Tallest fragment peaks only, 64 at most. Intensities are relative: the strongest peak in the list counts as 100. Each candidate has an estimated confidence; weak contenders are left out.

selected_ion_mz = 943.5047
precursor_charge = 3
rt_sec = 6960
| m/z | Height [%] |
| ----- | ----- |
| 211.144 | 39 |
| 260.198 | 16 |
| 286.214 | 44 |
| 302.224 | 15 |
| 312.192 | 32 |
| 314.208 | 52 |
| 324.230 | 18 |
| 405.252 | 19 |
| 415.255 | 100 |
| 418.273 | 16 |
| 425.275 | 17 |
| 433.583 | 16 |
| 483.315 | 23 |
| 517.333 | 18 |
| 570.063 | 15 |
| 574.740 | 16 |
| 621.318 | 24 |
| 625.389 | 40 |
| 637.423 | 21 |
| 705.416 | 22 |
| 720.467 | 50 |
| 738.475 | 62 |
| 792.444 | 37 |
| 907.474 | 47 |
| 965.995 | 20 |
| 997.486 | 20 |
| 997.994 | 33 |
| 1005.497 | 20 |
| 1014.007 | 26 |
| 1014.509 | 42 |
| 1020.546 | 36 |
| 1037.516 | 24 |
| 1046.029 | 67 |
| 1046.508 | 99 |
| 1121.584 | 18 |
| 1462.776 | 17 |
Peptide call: K(+72.02)LTPLLPPPLTDM(+15.99)DSTLDSSTGSLLK [40%]
Identified fragments: 260.20 is y2; 517.33 is y5; 705.42 is y7; 792.44 is y8; 907.47 is y9; 1020.55 is y10; 997.49 is y19 2+; 1046.03 is y20 2+; 314.21 is b2; 415.26 is b3; 625.39 is b5; 738.48 is b6; 418.27 is b7 2+; 1014.01 is y20-CH4SO 2+; 1037.52 is y20-NH3 2+; 720.47 is b6-H2O; 286.21 is a2; 211.14 is int(PL); 312.19 is int(LTP); 324.23 is int(PLL); 405.25 is int(LPPP); 425.28 is int(LTPL); 997.99 is y19 2+ isotope; 1014.51 is y20-CH4SO 2+ isotope

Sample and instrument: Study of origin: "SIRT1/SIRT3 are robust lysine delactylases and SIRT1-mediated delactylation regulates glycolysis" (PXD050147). The sample comes from Homo sapiens. Experimental condition: strain: HepG2; material: cells; health: hepatoblastoma; genotype: SIRT1 knockout; extract: lysine lactylation peptide enrichment (pan anti-Kla). For digestion, trypsin was used. The spectra come from Q Exactive HF, and fragmentation was by HCD.